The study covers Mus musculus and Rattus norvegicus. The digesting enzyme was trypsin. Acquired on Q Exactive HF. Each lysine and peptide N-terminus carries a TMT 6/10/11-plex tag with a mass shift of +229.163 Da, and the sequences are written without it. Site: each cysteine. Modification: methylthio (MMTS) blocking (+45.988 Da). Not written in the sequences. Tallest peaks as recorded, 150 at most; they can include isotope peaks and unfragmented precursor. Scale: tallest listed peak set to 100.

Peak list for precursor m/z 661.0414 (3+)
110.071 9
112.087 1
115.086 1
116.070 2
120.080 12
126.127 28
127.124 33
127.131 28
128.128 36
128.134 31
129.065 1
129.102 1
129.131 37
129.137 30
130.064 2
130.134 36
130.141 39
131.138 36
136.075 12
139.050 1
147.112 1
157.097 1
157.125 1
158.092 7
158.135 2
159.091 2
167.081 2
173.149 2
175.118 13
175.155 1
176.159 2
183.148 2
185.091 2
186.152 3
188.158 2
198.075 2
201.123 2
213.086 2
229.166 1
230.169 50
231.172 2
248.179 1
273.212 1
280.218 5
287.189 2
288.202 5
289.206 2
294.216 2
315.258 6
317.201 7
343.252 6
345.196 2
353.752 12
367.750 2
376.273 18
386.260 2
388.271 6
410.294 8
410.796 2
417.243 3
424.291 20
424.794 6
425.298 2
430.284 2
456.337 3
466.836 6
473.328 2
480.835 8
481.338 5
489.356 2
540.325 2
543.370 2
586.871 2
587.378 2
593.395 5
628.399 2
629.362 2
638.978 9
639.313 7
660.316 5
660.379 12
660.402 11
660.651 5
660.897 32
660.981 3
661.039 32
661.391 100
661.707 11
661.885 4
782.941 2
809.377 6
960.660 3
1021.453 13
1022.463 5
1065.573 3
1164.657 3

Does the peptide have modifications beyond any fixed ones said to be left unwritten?
No, none.

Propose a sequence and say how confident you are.
KFLIPDYNDEIR (prob. 99%)

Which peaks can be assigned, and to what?
intact tag 230.169
reporter ion 130.141
reporter ion 129.131
reporter ion 130.134
reporter ion 128.128
reporter ion 131.138
reporter ion 127.124
parent^3 661.039
reporter ion 128.134
reporter ion 129.137
reporter ion 126.127
reporter ion 127.131
b3^2 424.291
y8 1021.453
y1 175.118
immonium Y 136.075
immonium F 120.080
b4^2 480.835
y1-17 158.092
b3^2 13C 424.794
y6 809.377
b4^2 13C 481.338
y8 13C 1022.463
y2 288.202
b4 960.660
y3 417.243
b2^2 367.750
b9^2 782.941
intact tag 13C 231.172
b6^2 13C 587.378
b6^2 586.871
b3^2 13C2 425.298
b1^2 294.216
y2 13C 289.206
immonium R-17 112.087

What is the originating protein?
KH domain-containing, RNA-binding, signal transduction-associated protein 3 (Khdrbs3, Q9R226, Mus musculus), residues 153 to 164; number of other genes with the same peptide: 1.

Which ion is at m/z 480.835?
At m/z 480.835 the ion is b4^2, which denotes the first 4 residues (KFLI), charge 2+.

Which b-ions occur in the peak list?
b1, b2, b3, b4, b6 and b9.

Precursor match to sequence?
Theoretical m/z = 661.0435, thus error = -3.1 ppm.